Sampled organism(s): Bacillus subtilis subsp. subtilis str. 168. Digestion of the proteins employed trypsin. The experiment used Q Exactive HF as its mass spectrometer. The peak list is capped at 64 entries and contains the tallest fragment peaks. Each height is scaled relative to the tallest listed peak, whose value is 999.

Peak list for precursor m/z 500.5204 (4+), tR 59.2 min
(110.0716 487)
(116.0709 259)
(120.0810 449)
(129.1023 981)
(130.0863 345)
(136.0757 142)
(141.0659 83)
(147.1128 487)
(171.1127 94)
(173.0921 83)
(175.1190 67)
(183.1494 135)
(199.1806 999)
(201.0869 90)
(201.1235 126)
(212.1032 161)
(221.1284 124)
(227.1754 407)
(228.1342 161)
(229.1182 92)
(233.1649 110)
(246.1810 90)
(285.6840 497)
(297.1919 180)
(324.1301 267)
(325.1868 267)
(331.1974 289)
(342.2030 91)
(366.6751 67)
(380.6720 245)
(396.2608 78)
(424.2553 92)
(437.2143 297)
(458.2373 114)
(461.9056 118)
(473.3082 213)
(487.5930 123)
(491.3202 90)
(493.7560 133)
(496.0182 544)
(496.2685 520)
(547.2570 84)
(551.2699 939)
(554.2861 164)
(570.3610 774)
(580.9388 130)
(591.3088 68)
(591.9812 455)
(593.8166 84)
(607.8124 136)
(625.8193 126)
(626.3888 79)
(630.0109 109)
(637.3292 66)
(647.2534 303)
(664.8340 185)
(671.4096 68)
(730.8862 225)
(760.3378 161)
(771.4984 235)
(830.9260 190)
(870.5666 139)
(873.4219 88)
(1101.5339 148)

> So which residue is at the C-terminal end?
Residue: lysine (K).

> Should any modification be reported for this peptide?
No.

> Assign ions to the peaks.
* 147.1128 = y1 +K
* 246.1810 = y2 +V
* 473.3082 = y5 +GGL
* 570.3610 = y6 +P
* 285.6840 = y6^2+
* 671.4096 = y7 +T
* 324.1301 = b3 +DAH
* 647.2534 = b6 +ADH
* 760.3378 = b7 +I
* 380.6720 = b7^2+
* 873.4219 = b8 +I
* 437.2143 = b8^2+
* 493.7560 = b9^2+ +L
* 1101.5339 = b10 +D
* 551.2699 = b10^2+
* 607.8124 = b11^2+ +I
* 664.8340 = b12^2+ +N
* 129.1023 = y1-H2O
* 130.0863 = y1-NH3
* 496.0182 = parent-H2O^4+
* 496.2685 = parent-NH3^4+
* 171.1127 = internal GL
* 199.1806 = internal II-CO
* 201.1235 = internal LD-CO
* 212.1032 = internal PGG
* 227.1754 = internal II
* 228.1342 = internal IN
* 229.1182 = internal LD
* 325.1868 = internal PGGL
* 342.2030 = internal ILD
* 424.2553 = internal PGGLV
* 110.0716 = immonium H

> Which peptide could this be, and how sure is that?
DAHADHIILDINTPGGLVK
How sure: secure

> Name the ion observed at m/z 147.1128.
The signal at m/z 147.1128 corresponds to y1, namely the last residue (K), charge 1+.

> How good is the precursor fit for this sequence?
Referenced to the computed m/z of 500.5206, the error is -0.5 ppm.